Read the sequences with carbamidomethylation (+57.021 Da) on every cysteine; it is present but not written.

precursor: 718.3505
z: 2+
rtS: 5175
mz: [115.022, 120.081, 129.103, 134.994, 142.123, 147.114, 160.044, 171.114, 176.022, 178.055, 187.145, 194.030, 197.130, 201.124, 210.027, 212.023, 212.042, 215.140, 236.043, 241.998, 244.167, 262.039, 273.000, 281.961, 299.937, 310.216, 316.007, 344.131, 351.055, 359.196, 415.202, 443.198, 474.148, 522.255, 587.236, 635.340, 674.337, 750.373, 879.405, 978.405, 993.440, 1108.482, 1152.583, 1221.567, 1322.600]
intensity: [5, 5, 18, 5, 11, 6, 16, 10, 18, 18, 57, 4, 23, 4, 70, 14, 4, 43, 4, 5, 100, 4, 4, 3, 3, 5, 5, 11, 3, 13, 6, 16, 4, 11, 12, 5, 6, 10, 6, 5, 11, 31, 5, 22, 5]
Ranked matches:
#1 ITLDNEDIYDPK, probability 99%
Mods: none
Theoretical neutral mass: 1434.6878 Da
Error: -1.0 ppm
Residues the ladder does not order: none
Assignments: y1 (147.114), y2 (244.167), y3 (359.196), y4 (522.255), y5 (635.340), y6 (750.373), y7 (879.405), y8 (993.440), y9 (1108.482), y10 (1221.567), y11 (1322.600), b2 (215.140), y1-H2O (129.103), b2-H2O (197.130), b3-H2O (310.216), a2 (187.145), int(DNED) (474.148)

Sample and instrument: Protease for the digest: trypsin. The mass spectrometer was Q Exactive.